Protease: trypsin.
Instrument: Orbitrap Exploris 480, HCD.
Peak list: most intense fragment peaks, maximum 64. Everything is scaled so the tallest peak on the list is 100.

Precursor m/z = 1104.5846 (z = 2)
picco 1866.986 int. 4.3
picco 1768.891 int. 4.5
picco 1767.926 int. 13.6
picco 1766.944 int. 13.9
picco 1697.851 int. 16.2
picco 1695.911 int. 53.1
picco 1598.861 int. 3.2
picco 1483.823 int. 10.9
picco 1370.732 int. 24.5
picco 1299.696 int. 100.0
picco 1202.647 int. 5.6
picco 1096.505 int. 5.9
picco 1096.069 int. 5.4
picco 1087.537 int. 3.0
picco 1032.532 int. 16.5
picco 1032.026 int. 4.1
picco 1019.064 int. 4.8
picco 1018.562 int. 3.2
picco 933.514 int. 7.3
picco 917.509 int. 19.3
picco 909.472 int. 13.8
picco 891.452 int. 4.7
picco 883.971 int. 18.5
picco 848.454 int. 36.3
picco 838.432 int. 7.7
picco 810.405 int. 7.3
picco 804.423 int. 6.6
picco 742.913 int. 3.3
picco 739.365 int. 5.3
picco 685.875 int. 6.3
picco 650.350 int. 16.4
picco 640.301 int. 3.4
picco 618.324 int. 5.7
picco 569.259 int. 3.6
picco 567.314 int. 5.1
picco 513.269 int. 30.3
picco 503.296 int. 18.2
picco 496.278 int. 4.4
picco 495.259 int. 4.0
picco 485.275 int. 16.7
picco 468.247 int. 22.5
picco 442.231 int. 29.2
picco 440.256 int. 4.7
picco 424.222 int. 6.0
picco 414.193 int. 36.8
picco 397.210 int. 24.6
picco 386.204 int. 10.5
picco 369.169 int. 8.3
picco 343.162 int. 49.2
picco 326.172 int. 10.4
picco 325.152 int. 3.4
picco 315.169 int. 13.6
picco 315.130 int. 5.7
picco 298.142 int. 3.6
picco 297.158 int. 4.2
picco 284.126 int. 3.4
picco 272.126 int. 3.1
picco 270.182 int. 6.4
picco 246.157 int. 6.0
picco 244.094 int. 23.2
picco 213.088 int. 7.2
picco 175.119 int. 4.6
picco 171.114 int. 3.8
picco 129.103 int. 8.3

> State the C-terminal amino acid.
Arginine, R.

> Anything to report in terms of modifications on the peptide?
Modifications to report: none.

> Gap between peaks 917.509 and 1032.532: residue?
The gap comes to 115.023. The residue that fits is aspartate (D), residue mass 115.027.

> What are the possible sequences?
{"GDAVVAPDLAPGIDISVDKEAR": 0.99}

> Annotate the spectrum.
internal AV 171.114, y1 175.119, internal PD 213.088, b3 244.094, y2 246.157, internal AVV 270.182, internal APD 284.126, a4 315.169, b4-18 325.152, internal PDL 326.172, b4 343.162, internal APDL 397.210, b5-18 424.222, b5 442.231, a6 485.275, b6-18 495.259, internal PGIDI 496.278, y4 503.296, b6 513.269, y5 618.324, y12^2 650.350, y13^2 685.875, y7 804.423, b9 838.432, y16^2 848.454, y17^2 883.971, b10-18 891.452, b10 909.472, y8 917.509, y18^2 933.514, y20^2 1018.562, y20^2 isotope 1019.064, y9 1032.532, precursor-17^2 1096.069, y11 1202.647, y12 1299.696, y13 1370.732, y14 1483.823, y15 1598.861, y16 1695.911, y17 1766.944

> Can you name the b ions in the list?
b3, b4, b5, b6, b9 and b10.